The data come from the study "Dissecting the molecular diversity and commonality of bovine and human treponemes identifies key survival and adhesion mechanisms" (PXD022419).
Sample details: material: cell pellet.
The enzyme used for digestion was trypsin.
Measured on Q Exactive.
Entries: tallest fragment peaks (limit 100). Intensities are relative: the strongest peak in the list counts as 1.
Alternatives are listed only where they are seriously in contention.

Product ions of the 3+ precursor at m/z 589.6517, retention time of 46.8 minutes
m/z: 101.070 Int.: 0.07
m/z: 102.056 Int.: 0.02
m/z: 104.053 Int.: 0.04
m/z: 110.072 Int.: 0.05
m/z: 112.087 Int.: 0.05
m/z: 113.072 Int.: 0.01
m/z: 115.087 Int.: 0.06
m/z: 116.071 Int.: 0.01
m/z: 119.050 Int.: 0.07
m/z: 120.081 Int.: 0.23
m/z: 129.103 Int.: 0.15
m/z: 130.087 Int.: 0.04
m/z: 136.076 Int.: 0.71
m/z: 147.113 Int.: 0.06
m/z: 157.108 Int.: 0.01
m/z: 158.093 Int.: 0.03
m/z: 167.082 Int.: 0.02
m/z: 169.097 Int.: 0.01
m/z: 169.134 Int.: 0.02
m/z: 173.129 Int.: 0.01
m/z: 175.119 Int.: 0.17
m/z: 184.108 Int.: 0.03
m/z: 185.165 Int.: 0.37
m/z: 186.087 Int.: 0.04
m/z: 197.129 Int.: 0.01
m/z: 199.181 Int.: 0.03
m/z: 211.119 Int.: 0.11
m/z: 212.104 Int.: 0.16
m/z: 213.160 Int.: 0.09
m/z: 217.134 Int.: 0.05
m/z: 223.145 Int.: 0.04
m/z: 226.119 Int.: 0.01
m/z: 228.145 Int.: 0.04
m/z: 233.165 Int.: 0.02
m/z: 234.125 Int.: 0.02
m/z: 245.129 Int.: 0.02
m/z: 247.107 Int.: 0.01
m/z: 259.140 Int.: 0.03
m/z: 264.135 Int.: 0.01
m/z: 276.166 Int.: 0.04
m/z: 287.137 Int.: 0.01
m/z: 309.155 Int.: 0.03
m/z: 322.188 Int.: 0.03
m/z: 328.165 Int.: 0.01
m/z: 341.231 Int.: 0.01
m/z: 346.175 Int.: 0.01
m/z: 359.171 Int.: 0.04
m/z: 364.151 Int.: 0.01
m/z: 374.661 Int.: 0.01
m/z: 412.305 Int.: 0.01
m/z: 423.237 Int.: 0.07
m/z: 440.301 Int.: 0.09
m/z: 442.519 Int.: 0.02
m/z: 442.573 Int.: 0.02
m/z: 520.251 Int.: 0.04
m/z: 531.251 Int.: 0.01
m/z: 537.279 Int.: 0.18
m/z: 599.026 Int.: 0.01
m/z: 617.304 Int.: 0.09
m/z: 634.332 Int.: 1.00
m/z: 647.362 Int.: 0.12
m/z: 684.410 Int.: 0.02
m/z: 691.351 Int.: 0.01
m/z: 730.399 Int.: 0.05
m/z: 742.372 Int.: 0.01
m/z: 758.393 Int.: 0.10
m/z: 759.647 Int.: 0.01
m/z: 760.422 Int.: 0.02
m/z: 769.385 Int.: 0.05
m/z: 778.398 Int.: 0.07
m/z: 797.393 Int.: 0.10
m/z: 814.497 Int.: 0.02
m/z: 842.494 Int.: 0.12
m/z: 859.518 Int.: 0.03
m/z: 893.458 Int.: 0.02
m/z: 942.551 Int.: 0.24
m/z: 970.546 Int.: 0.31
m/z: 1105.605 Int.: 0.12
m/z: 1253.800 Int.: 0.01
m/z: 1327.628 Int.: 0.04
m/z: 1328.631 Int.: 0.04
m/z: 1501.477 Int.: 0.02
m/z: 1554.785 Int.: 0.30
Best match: VIARPFTGQYPNFTR
Conf.: almost certain, 99%
Also possible: none found
Chemical formula: C82H123N23O21 | Share of listed intensity explained: 76% | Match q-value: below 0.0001 | From protein: Phosphopentomutase (deoB, A0AAE6M909) | Residues: 190-204 | Observed mass: 1765.933 Da | Order not shown by the fragments: V1-I2, P5-F6, T7-G8
Fragment matches: y1 = 175.119, y2 = 276.166, y3 = 423.237, y4 = 537.279, y5 = 634.332, y6 = 797.393, y11 = 1327.628, y12^2+ = 742.372, y13 = 1554.785, b2 = 213.160, b4 = 440.301, b6 = 684.410, b8 = 842.494, b9 = 970.546, y1-18 = 157.108, y1-17 = 158.093, y2-17 = 259.140, y4-17 = 520.251, y5-17 = 617.304, y5-17^2+ = 309.155, y13-17^2+ = 769.385, a2 = 185.165, a4 = 412.305, a8 = 814.497, a9 = 942.551, internal PN-28 = 184.108, internal GQ = 186.087, internal PN = 212.104, internal PF-28 = 217.134, internal AR = 228.145, internal PF = 245.129, internal TGQ = 287.137, internal PFT-18 = 328.165, internal IAR = 341.231, internal PFT = 346.175, internal PNF = 359.171, imm(Q) = 101.070, imm(R-17) = 112.087, imm(F) = 120.081, imm(Y) = 136.076, y11 13C = 1328.631